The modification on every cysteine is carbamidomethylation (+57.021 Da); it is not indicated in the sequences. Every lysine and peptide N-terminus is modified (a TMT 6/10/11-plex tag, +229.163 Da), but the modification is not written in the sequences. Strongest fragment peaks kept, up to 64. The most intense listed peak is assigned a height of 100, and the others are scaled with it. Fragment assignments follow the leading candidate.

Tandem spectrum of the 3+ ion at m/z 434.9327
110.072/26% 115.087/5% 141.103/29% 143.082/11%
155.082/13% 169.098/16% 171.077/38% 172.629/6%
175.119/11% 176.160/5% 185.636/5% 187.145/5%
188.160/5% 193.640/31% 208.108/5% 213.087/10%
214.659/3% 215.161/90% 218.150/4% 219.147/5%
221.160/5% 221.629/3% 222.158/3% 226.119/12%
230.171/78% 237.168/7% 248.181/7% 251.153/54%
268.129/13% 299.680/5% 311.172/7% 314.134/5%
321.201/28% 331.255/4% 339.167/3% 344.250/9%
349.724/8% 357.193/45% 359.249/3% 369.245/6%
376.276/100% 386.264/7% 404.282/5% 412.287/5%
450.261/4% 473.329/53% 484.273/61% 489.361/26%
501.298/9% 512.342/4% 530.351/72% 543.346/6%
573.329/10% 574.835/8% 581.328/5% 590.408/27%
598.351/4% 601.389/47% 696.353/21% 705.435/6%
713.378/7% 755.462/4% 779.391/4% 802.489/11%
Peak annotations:
376.276: y1
489.361: y2
590.408: y3
705.435: y4
802.489: y5
193.640: b1²⁺
501.298: b2
251.153: b2²⁺
598.351: b3
299.680: b3²⁺
713.378: b4
357.193: b4²⁺
359.249: y1-NH3
484.273: b2-NH3
581.328: b3-NH3
696.353: b4-NH3
314.134: internal-PDT
230.171: intact tag
ID: RDPDTLK - very strong
Modified residues: only the fixed ones; Molecular formula: C51[13C]8H101N13[15N]2O17; Precursor error: +4.1 ppm; Bond coverage: 6 of 6; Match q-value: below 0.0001; Protein match: Inositol monophosphatase 2 (Impa2, Q91UZ5); Location: 180-186; Species: Mus musculus

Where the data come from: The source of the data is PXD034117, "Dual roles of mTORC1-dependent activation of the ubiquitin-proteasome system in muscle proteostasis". organism=Mus musculus. Sample details: material: skeletal muscle. Proteolysis was carried out with trypsin. Instrument = Q Exactive HF.